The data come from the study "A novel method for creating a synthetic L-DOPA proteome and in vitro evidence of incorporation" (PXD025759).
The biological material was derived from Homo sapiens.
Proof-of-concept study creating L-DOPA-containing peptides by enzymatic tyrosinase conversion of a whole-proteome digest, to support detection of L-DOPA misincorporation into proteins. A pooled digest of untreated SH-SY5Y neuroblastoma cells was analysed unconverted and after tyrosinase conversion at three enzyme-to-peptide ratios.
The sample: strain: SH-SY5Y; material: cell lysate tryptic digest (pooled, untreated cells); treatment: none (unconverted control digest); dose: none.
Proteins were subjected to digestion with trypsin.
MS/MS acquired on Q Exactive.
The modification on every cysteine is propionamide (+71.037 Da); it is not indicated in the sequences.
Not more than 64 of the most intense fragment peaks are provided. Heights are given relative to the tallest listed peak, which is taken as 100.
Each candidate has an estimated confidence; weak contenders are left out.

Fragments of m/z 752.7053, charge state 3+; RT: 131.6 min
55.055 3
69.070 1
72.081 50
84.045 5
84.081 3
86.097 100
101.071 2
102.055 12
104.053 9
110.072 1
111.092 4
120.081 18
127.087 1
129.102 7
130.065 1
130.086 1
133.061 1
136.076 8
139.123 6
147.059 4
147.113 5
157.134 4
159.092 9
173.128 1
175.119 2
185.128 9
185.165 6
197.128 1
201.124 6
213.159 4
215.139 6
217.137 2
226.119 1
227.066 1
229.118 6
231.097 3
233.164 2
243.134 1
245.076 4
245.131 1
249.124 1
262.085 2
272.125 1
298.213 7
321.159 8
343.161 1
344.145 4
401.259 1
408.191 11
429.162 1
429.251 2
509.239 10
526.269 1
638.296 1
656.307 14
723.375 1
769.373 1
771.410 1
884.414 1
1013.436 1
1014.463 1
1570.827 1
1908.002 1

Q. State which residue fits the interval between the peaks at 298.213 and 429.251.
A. A residue mass of 131.040, that of methionine (M), matches the observed gap of 131.038.

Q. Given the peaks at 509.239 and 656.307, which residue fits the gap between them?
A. A gap of 147.068 fits phenylalanine (F), residue mass 147.068.

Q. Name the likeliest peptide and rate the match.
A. LALMLNDMELVEDIFTSCK
Estimated confidence: high

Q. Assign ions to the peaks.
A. 86.097 Imm-L/I, 72.081 Imm-V, 120.081 Imm-F, 656.307 y_5, 102.055 Imm-E, 408.191 y_3, 509.239 y_4, 104.053 Imm-M, 185.128 b_2, 321.159 y_2, 129.102 y_1-18, 298.213 b_3, 201.124 internal VE-28, 185.165 internal LV-28, 215.139 internal EL-28, 229.118 internal VE, 147.113 y_1, 84.045 Imm-E-18, 157.134 a_2, 344.145 internal VED, 245.076 internal ED, 213.159 internal LV, 84.081 Imm-K-17, 217.137 internal LM-28, 262.085 internal SC, 429.251 b_4, 638.296 y_5-18, 1014.463 b_9-17, 243.134 internal EL, 771.410 b_7, 401.259 a_4, 245.131 internal LM, 130.086 y_1-17, 249.124 internal FT, 227.066 internal ED-18, 343.161 internal LND, 884.414 y_7

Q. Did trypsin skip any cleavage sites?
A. It has none.

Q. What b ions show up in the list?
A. b2, b3, b4 and b7.

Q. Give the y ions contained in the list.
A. y1, y2, y3, y4, y5 and y7.